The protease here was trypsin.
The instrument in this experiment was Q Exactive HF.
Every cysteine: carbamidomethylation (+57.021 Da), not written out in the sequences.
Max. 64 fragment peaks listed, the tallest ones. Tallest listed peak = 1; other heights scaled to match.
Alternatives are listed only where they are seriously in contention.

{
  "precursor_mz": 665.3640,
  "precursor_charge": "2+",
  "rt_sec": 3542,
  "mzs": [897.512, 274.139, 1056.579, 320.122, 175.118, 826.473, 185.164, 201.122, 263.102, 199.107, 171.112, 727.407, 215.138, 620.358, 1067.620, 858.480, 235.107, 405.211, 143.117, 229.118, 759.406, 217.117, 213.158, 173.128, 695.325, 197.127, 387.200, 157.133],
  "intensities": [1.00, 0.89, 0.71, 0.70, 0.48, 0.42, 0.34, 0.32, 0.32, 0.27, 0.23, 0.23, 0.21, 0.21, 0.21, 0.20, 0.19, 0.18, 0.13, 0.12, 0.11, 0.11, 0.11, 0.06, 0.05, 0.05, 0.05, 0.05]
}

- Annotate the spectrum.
  internal-GL-CO = 143.12 | internal-GL = 171.11 | internal-VP = 197.13 | internal-PT = 199.11 | a2+ = 235.11 | b2+ = 263.10 | y3+ = 274.14 | b3+ = 320.12 | y7+ = 727.41 | b7+ = 759.41 | y8+ = 826.47 | b8+ = 858.48 | y9+ = 897.51 | b10+ = 1056.58 | y11+ = 1067.62

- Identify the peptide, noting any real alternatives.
  FDGLAVRVPTPTG - secure, 99%